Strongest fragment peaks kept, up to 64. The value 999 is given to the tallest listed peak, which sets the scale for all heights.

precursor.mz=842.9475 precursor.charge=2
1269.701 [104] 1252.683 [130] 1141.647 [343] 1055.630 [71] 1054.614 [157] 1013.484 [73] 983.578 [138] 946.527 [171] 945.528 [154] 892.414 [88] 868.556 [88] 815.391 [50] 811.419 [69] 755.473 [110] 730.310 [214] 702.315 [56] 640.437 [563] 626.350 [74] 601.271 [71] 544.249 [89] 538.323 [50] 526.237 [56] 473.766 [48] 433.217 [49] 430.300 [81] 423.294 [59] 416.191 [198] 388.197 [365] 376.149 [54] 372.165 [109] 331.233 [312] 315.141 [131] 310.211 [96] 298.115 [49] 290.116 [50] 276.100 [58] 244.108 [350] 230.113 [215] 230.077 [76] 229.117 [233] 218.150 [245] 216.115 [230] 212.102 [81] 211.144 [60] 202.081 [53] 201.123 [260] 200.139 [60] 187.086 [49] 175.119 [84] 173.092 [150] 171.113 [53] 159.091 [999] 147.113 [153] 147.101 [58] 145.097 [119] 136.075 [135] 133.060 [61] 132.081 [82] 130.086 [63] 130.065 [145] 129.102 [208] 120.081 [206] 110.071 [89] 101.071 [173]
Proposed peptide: TAGWQSADLDPLVIAK (secure, 99%)
Chemical formula: C76H121N19O24
Calculated mass: 1683.8832 Da
Precursor mass error: -1.6 ppm
Bond coverage: 13 of 15
Specificity: one end was not made by the enzyme
Order taken from the database: T1-A2, P11-L12
Peak assignments: y(1) = 147.113; y(2) = 218.150; y(3) = 331.233; y(4) = 430.300; y(6) = 640.437; y(7) = 755.473; y(8) = 868.556; y(9) = 983.578; y(10) = 1054.614; y(11) = 1141.647; y(12) = 1269.701; b(2) = 173.092; b(3) = 230.113; b(4) = 416.191; b(5) = 544.249; b(7) = 702.315; y(1)-H2O = 129.102; y(1)-NH3 = 130.086; y(2)-H2O = 200.139; y(2)-NH3 = 201.123; y(12)-NH3 = 1252.683; y(12)-H2O(2+) = 626.350; b(3)-H2O = 212.102; b(5)-H2O = 526.237; a(2) = 145.097; a(4) = 388.197; internal PL = 211.144; internal GW-CO = 216.115; internal DL = 229.117; internal GW = 244.108; internal PLV = 310.211; internal GWQ = 372.165; internal PLVI = 423.294; immonium Q = 101.071; immonium W = 159.091

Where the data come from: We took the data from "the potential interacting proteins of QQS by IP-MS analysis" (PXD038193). Species sampled: Arabidopsis thaliana. Digestion enzyme: trypsin. Instrument: LTQ; fragmentation: HCD.